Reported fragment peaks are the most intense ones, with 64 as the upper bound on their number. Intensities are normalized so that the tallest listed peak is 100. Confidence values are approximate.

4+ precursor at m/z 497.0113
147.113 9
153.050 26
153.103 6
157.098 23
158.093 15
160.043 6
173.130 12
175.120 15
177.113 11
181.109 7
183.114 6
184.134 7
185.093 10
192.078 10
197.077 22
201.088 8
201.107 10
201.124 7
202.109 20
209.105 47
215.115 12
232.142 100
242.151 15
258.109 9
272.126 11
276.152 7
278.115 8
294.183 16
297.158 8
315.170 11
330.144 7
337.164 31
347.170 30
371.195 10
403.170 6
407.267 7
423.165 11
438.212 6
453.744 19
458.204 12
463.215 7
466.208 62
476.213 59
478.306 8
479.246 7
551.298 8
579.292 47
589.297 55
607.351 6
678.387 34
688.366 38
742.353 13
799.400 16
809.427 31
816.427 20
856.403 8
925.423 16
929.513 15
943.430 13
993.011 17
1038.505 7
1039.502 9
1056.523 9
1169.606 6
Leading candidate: AHQEIYNSLLQVLEDGR
Match confidence: 99%
Lower-ranked matches: none
Modified residues: none; Formula: C86H137N25O29; Calculated monoisotopic mass: 1984.0014 Da; Intensity explained: 71%; Bonds covered: 15 of 16; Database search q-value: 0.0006; From protein: ATP-dependent Clp protease ATP-binding subunit ClpC1 (clpC1, A0R574); Neutral mass: 1984.016 Da
Identified fragments:
| m/z | ion |
|---|---|
| 158.093 | y1-17 |
| 173.130 | int(SL-28) |
| 175.120 | y1 |
| 181.109 | a2 |
| 183.114 | int(SL-18) |
| 201.124 | int(SL) |
| 209.105 | b2 |
| 215.115 | y2-17 |
| 232.142 | y2 |
| 242.151 | int(LQ) |
| 258.109 | int(QE) |
| 278.115 | int(YN) |
| 297.158 | int(NSL-18) |
| 315.170 | int(NSL) |
| 330.144 | y3-17 |
| 337.164 | b3 |
| 347.170 | y3 |
| 371.195 | int(QEI) |
| 438.212 | a4 |
| 458.204 | y4-18 |
| 463.215 | b8-18^2 |
| 466.208 | b4 |
| 476.213 | y4 |
| 551.298 | a5 |
| 579.292 | b5 |
| 589.297 | y5 |
| 688.366 | y6 |
| 742.353 | b6 |
| 799.400 | y7-17 |
| 816.427 | y7 |
| 856.403 | b7 |
| 925.423 | b8-18 |
| 929.513 | y8 |
| 943.430 | b8 |
| 993.011 | parent^2 |
| 1038.505 | b9-18 |
| 1039.502 | b9-17 |
| 1056.523 | b9 |
| 1169.606 | b10 |

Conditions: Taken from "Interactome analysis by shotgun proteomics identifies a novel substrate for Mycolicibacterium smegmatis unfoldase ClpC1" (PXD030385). Derived from Mycolicibacterium smegmatis MC2 155. The sample: strain: MC2155; treatment: anti-FLAG co-immunoprecipitation. The digesting enzyme was trypsin. The data come from Q Exactive.